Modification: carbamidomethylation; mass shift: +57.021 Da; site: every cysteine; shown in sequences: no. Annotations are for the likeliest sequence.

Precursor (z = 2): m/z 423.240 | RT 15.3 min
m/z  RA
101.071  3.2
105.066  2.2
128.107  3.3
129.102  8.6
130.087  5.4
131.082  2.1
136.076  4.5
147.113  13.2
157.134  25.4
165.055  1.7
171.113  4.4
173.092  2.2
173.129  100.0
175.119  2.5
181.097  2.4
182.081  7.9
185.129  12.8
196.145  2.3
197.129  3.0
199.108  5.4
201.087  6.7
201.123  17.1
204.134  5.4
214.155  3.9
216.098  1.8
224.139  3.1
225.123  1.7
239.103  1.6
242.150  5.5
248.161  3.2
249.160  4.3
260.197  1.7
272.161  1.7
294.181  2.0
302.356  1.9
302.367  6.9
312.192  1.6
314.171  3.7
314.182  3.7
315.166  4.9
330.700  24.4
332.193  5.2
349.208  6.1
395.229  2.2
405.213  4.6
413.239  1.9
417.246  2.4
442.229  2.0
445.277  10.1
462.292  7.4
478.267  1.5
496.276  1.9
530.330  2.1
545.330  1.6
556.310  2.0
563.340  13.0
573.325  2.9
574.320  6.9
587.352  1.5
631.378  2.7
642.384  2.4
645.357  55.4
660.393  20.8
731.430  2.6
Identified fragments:
ion	m/z
y1 +K	147.113
y2 +G	204.134
y3 +Q	332.193
y4 +L	445.277
y5 +E	574.320
y6 +A	645.357
b2 +SI	201.123
b3 +A	272.161
y1-H2O	129.102
y1-NH3	130.087
y3-H2O	314.182
y3-NH3	315.166
y5-H2O	556.310
b5-H2O	496.276
a2	173.129
internal IA-CO	157.134
internal AE-CO	173.092
internal IA	185.129
internal AE	201.087
internal LQ-CO	214.155
internal LQ	242.150
internal IAE	314.171
internal AELQ	442.229
imm Q	101.071
Peptide call: SIAELQGK
Match probability: 0.99
Other candidates: n/a
Molecular formula: C36H64N10O13
Matched intensity: 64%
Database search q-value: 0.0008
Stretches of unproven order: S1-I2

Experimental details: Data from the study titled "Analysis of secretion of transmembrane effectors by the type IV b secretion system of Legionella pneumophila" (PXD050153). Sample organism: Legionella pneumophila. Cleaved with trypsin. MS/MS on Q Exactive, fragmentation by HCD.